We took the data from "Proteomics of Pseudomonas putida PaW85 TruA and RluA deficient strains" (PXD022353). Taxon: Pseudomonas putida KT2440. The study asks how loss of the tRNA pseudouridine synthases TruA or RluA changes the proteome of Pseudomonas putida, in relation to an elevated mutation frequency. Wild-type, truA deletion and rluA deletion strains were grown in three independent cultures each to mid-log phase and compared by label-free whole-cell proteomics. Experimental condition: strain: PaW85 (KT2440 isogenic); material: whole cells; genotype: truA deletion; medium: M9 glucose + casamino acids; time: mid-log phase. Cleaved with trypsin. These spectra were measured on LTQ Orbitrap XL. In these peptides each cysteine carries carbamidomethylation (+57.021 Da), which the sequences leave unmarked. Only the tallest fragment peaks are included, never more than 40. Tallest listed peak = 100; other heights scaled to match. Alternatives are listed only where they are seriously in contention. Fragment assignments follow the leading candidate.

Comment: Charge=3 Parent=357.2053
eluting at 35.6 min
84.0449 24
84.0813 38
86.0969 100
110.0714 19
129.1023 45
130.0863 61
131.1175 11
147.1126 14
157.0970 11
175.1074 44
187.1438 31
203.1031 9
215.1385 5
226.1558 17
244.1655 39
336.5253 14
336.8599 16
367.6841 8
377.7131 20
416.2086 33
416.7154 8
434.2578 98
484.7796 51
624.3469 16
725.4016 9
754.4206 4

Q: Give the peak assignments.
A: y1 +K at 147.1126; y2 +P at 244.1655; y6 at 754.4206; y6^2 at 377.7131; y7^2 +L at 434.2578; y8^2 +T at 484.7796; b2 +TT at 203.1031; y1-H2O at 129.1023; y1-NH3 at 130.0863; y2-H2O at 226.1558; a2 at 175.1074; internal-TL-CO at 187.1438; internal-TL at 215.1385; Imm-E-H2O at 84.0449; Imm-K-NH3 at 84.0813; Imm-L/I at 86.0969

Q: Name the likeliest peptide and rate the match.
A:
1. TTLERPQPK, 99%

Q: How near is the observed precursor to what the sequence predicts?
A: The m/z calculates to 357.2049, so the error is +1.2 ppm.